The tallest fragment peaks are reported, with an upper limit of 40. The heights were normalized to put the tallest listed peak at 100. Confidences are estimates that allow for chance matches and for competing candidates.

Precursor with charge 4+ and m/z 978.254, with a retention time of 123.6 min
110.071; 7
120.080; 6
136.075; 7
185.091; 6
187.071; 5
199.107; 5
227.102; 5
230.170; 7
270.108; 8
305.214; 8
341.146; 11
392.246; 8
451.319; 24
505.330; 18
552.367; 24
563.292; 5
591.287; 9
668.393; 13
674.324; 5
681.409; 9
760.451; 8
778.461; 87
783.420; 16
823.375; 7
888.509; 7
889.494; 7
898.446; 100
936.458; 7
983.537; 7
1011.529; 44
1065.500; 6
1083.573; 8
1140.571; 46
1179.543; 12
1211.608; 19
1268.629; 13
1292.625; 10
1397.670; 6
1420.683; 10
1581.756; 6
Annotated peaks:
| m/z | ion |
|---|---|
| 451.319 | y1 +K(+304.21) |
| 552.367 | y2 +T |
| 681.409 | y3 +E |
| 778.461 | y4 +P |
| 392.246 | b1 +(+304.21)-S |
| 505.330 | b2 +L |
| 668.393 | b3 +Y |
| 783.420 | b4 +D |
| 898.446 | b5 +D |
| 1011.529 | b6 +I |
| 1140.571 | b7 +E |
| 1211.608 | b8 +A |
| 1268.629 | b9 +G |
| 1397.670 | b10 +E |
| 760.451 | y4-H2O |
| 888.509 | y5-H2O |
| 889.494 | y5-NH3 |
| 1581.756 | b12-H2O |
| 983.537 | a6 |
| 187.071 | GE internal |
| 199.107 | PE-CO internal |
| 227.102 | PE internal |
| 270.108 | PGD internal |
| 341.146 | PGDA internal |
| 591.287 | PGDAIH internal |
| 110.071 | imm(H) |
| 136.075 | imm(Y) |
| 305.214 | tag ion |
Call: (+304.21)-SLYDDIEAGETTLPGDAIHTMIENLQPETK(+304.21)
Estimated confidence: probable
Other candidates: none found
Chemical formula: C158[13C]14H275N37[15N]4O59S
Explained intensity: 86%
Bond coverage: 14 of 29
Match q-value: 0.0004
Source protein: Collagen alpha-1(XII) chain (Col12a1, Q60847)
Neutral mass: 3908.987 Da
Residues the ladder does not order: T11-Q26

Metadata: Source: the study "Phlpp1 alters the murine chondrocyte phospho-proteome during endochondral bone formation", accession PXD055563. The sample comes from Mus musculus. Recorded for this sample: material: chondrocytes; extract: total protein (unenriched); fraction: 11. Digest: trypsin. Acquisition was done on Orbitrap Fusion Lumos.